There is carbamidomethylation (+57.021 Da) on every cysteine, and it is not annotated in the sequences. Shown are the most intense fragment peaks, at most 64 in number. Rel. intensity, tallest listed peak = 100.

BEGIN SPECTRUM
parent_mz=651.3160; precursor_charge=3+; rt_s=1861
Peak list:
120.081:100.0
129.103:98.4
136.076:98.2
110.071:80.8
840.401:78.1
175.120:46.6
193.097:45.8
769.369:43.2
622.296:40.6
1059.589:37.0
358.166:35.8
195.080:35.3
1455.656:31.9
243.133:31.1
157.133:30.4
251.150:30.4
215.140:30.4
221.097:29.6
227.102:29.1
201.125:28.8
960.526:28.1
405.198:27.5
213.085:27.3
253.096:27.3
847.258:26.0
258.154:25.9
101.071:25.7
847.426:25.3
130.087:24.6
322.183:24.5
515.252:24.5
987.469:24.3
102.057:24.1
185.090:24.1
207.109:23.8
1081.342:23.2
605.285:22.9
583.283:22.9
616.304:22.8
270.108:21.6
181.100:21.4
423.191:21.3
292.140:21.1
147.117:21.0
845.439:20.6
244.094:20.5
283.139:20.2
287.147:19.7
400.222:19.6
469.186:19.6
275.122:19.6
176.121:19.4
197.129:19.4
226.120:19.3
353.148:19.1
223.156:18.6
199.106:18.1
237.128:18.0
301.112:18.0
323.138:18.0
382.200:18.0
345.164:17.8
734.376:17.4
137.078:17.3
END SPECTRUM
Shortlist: {"VPDGKPENQFAFNGEFR": 0.99}
Formula: C88H126N24O27
Share of listed intensity explained: 27%
Cleavages seen: 9 of 16
Protein: inorganic diphosphatase (PPA2, G1SPZ9)
Location: 249-265
Taxon: Oryctolagus cuniculus
Observed mass: 1950.926 Da
Stretches of unproven order: V1-P2, D3-K5, P6-Q9, N13-G14
Interpreted peaks: {"101.071": "immonium Q", "102.057": "immonium E", "120.081": "immonium F", "175.120": "y1", "197.129": "b2", "226.120": "y3++", "270.108": "internal PDG", "322.183": "y2", "583.283": "b11-H2O++", "622.296": "y5", "769.369": "y6", "840.401": "y7", "987.469": "y8", "1455.656": "y12"}

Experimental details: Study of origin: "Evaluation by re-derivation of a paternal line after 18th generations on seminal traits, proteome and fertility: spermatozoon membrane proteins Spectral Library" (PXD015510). organism=Oryctolagus cuniculus cuniculus. The study asks whether 18 generations of selection for daily growth in a paternal rabbit line changed seminal traits, seminal plasma and sperm proteome, and fertility, comparing two groups re-derived from vitrified embryos. This dataset is the spectral library for spermatozoon membrane proteins, built from a pool of all membrane samples. The sample: strain: paternal line R; material: spermatozoa. Proteins were subjected to digestion with trypsin. The instrument used was TripleTOF 5600.